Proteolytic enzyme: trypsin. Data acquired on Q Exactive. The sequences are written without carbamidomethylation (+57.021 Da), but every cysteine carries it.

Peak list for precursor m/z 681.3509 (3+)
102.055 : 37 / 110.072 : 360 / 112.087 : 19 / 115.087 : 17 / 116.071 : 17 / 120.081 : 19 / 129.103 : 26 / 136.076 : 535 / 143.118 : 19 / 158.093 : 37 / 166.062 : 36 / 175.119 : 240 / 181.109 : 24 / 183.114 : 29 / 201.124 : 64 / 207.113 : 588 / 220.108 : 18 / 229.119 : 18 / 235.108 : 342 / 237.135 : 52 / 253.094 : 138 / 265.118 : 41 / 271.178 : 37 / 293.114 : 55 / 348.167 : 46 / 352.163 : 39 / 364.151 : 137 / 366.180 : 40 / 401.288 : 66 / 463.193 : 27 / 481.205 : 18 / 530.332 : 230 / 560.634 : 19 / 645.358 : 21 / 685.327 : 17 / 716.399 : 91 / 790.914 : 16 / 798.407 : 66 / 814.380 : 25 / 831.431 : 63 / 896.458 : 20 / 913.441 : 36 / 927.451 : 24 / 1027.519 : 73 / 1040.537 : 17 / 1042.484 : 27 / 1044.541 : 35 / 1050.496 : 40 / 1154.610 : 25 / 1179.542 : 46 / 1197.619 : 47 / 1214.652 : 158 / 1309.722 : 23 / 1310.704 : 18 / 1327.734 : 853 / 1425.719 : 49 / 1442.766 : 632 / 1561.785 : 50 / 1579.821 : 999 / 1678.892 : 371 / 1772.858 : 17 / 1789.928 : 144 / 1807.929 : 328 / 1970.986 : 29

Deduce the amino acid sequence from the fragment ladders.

Converting the precursor at m/z 681.3509 (3+) to neutral mass gives 2041.031 Da.

With water plus a proton (19.018) as the starting point, the y ladder from the C-terminus reads:
y1 175.119: +156.101 = R
y3 401.288: +226.169 = a mass that would fit L/I + L/I
y4 530.332: +129.044 = E
y5 645.358: +115.026 = D
y6 716.399: +71.041 = A
y 1044.541: +328.142 = an unread stretch
y 1214.652: +170.111 = possibly A + V, or G + L/I (order not shown)
y 1327.734: +113.082 = L/I
y 1442.766: +115.032 = D
y 1579.821: +137.055 = H
y 1678.892: +99.071 = V
y 1807.929: +129.037 = E
y 1970.986: +163.057 = Y
Last y -> MH+ (whole peptide): 71.05 = A

Reading the b ions from the N-terminus, with a proton (1.007) as the start:
b2 235.108: +234.101 = possibly A + Y, or F + S, or H + P (order not shown)
b3 364.151: +129.043 = E

These steps get as far as AYEVHDL<gap 170.111><gap 328.142>ADE<gap 226.169>R, leaving the gaps open. Read L as L or I.

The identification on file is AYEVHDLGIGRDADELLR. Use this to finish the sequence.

170.111 Da is GI, whose residues add up to 170.106.
328.142 Da is GRD, whose residues add up to 328.150.
226.169 Da is LL, whose residues add up to 226.168.
Peptide mass: 2041.023 Da (calculated).

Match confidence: 99%
Peak assignments:
imm. E: 102.055
imm. H: 110.072
imm. R-NH3: 112.087
imm. Y: 136.076
y1-NH3: 158.093
y1: 175.119
internal EV-CO: 201.124
a2: 207.113
internal EV: 229.119
b2: 235.108
internal VH: 237.135
internal HD: 253.094
internal YE-CO: 265.118
y2-NH3: 271.178
internal YE: 293.114
internal EVH-H2O: 348.167
internal VHD: 352.163
b3: 364.151
internal EVH: 366.180
y3: 401.288
internal EVHD: 481.205
y4: 530.332
y5: 645.358
y6: 716.399
y9-NH3: 1027.519
y9: 1044.541
y11-NH3: 1197.619
y11: 1214.652
y12-H2O: 1309.722
y12-NH3: 1310.704
y12: 1327.734
y13: 1442.766
y14: 1579.821
y15: 1678.892
y16-H2O: 1789.928
y16: 1807.929
y17: 1970.986